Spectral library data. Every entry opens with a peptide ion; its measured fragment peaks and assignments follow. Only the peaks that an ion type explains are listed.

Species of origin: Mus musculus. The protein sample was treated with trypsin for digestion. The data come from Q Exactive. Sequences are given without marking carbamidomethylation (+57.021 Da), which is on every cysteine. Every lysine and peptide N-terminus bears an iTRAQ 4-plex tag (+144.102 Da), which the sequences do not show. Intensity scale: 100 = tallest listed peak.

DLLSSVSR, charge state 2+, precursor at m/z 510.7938
112.09 6 (imm(R-NH3))
145.11 9 (intact tag)
158.09 18 (y1-NH3)
175.12 52 (y1)
187.11 4 (int SV)
201.12 4 (int LS)
245.12 30 (y2-NH3)
260.14 91 (b1)
262.15 9 (y2)
344.19 6 (y3-NH3)
345.23 16 (a2)
361.22 7 (y3)
373.22 53 (b2)
431.22 5 (y4-NH3)
448.25 18 (y4)
458.31 15 (a3)
486.30 31 (b3)
501.79 18 (precursor-H2O²⁺)
517.27 9 (y5-H2O)
518.26 6 (y5-NH3)
535.28 89 (y5)
555.33 15 (b4-H2O)
573.34 11 (b4)
630.36 9 (y6-H2O)
631.35 3 (y6-NH3)
642.36 24 (b5-H2O)
648.37 64 (y6)
660.37 13 (b5)
741.43 7 (b6-H2O)
743.44 7 (y7-H2O)
761.45 100 (y7)
828.46 3 (b7-H2O)
846.47 7 (b7)
Probability: 99%

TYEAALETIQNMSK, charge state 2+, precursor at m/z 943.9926
136.07 10 (imm(Y))
145.11 47 (intact tag)
215.14 4 (int TI)
218.16 45 (a1)
242.15 6 (int IQ)
243.11 7 (int QN)
243.13 7 (int LE)
246.16 49 (b1)
265.12 4 (int YE-CO)
291.21 49 (y1)
293.11 4 (int YE)
326.17 10 (int LET-H2O)
344.18 7 (int LET)
360.24 5 (y2-H2O)
364.15 8 (int YEA)
378.25 65 (y2)
381.23 12 (a2)
409.22 18 (b2)
509.29 35 (y3)
510.26 24 (a3)
538.26 93 (b3)
581.31 8 (a4)
606.30 8 (y4-NH3)
609.30 100 (b4)
623.33 43 (y4)
652.34 7 (a5)
662.33 5 (b5-H2O)
680.34 86 (b5)
733.38 9 (y5-H2O)
734.36 28 (y5-NH3)
751.39 32 (y5)
765.42 5 (a6)
793.42 16 (b6)
864.47 18 (y6)
922.46 14 (b7)
948.49 4 (y7-NH3)
965.52 19 (y7)
1005.50 14 (b8-H2O)
1023.51 6 (b8)
1076.55 5 (y8-H2O)
1094.57 11 (y8)
1207.65 9 (y9)
1278.68 7 (y10)
Probability: 99%

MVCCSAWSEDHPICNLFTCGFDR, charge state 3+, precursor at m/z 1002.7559
110.07 100 (imm(H))
120.08 22 (imm(F))
133.04 21 (imm(C(cam)))
145.11 54 (intact tag)
159.09 30 (imm(W))
175.12 82 (y1)
248.15 25 (a1)
276.15 19 (b1)
319.11 16 (int CSA)
371.17 15 (int PIC)
375.22 25 (b2)
535.25 16 (b3)
695.28 15 (b4)
755.31 19 (y6)
782.32 15 (b5)
825.35 14 (a6)
835.33 18 (b6-H2O)
853.35 30 (b6)
902.38 22 (y7)
1015.46 15 (y8)
1289.54 29 (y10)
1370.53 13 (b10)
1499.67 25 (y12)
Probability: 99%